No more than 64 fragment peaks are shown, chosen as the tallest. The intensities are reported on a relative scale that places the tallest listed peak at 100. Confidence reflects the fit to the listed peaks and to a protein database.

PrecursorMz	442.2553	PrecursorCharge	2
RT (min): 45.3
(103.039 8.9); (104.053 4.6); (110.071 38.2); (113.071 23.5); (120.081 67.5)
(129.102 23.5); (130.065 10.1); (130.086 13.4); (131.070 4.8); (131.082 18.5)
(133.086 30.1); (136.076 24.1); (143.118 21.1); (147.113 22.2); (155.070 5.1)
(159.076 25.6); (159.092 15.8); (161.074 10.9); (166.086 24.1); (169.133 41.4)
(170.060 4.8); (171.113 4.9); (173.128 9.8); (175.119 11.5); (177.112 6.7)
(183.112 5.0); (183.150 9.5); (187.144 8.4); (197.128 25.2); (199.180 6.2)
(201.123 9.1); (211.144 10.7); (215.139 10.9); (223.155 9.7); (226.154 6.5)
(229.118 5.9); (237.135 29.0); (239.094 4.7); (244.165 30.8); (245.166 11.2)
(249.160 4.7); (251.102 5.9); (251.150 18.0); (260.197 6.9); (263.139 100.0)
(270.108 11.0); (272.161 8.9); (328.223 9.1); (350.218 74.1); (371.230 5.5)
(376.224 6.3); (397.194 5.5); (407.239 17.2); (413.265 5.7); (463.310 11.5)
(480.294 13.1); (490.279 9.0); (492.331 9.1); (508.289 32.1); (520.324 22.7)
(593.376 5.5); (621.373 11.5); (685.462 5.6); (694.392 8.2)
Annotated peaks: Imm-H = 110.071 | Imm-F = 120.081 | a2 = 131.082 | b2 = 159.076 | y1 = 166.086 | a3 = 244.165 | a3+i = 245.166 | y2 = 263.139 | b3 = 272.161 | int. IVH = 350.218 | b4 = 371.230 | y3 = 376.224 | int. GIVH = 407.239 | a5 = 480.294 | b5-H2O = 490.279 | b5 = 508.289 | a6 = 593.376 | b6 = 621.373
Potential peptides:
1) TGIVHIPF (very high)
Modifications: none
Elemental formula: C43H66N10O10
Cleavages seen: 6 of 7
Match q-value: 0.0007
Measured neutral mass: 882.496 Da
Peptide ends: one end was not made by the enzyme

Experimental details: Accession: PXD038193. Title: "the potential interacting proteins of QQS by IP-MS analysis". The biological material was derived from Arabidopsis thaliana. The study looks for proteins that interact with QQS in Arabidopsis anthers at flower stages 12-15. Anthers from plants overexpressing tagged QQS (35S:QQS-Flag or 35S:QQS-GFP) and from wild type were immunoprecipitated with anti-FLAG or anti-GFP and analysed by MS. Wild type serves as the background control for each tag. The sample: material: anthers; time: flower stage 12-15; genotype: QQS overexpression (35S:QQS-Flag); extract: anti-FLAG immunoprecipitation. Protease for the digest: trypsin. Spectra were acquired by HCD fragmentation; the instrument was LTQ.